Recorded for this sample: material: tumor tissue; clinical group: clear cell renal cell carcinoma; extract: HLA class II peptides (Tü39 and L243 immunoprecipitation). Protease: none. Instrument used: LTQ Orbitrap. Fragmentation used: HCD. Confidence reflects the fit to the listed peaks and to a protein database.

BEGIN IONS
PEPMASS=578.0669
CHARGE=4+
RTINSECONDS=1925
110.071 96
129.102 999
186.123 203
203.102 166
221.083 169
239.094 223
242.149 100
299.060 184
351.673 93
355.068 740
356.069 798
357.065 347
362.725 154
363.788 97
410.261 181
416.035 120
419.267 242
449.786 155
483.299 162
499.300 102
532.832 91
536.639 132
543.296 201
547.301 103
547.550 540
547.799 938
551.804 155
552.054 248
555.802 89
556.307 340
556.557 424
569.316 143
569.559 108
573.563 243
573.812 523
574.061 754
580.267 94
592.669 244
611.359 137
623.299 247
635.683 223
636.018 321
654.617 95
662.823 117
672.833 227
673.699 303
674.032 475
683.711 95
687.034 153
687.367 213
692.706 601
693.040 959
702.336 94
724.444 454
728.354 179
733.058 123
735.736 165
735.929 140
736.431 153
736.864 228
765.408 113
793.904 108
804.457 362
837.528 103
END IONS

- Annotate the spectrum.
  110.07 immonium H; 242.15 b2; 351.67 y7^2+; 362.73 b6^2+; 410.26 b7-H2O^2+; 419.27 b7^2+; 483.30 b8^2+; 499.30 b4; 532.83 b9^2+; 536.64 b13^3+; 573.56 p-H2O^4+; 573.81 p-NH3^4+; 574.06 p-NH3^4+ iso1; 592.67 b15^3+; 623.30 y11^2+; 635.68 b16^3+; 636.02 b16^3+ iso1; 672.83 y12^2+; 673.70 b17^3+; 674.03 b17^3+ iso1; 692.71 b18^3+; 693.04 b18^3+ iso1; 702.34 y7; 724.44 b6; 728.35 y13-NH3^2+; 735.93 b12^2+; 736.43 b12^2+ iso1; 736.86 y13^2+; 804.46 b13^2+; 837.53 b7

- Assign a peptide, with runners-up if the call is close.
  #1 IQRTPKIQVYSRHPAENGKS | 99%